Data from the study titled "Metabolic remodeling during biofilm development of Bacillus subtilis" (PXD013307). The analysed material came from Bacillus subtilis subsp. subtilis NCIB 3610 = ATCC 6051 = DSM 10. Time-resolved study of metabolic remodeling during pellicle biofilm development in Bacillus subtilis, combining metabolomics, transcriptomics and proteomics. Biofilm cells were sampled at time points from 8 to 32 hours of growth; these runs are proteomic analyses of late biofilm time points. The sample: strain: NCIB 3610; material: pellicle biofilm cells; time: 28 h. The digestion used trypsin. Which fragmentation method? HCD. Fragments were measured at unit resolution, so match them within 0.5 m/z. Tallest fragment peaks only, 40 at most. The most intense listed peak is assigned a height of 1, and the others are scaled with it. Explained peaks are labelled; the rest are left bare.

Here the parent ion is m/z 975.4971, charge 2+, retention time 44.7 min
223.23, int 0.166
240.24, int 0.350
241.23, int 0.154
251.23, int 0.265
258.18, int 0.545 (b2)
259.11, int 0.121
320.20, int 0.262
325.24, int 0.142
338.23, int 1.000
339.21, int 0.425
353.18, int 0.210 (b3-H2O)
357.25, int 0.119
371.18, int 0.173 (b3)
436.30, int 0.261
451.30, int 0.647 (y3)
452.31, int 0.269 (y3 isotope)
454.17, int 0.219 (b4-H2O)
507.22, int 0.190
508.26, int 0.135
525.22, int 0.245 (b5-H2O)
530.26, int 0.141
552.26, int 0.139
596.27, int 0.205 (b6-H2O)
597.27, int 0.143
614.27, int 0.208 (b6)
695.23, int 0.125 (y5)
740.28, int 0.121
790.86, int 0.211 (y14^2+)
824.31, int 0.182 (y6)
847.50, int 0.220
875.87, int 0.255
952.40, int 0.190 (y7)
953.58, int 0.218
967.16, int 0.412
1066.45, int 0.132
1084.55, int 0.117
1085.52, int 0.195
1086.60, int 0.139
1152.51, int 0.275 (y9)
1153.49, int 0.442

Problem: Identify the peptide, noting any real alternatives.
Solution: EQLTAAIASLKEEDFER (prob. 0.99)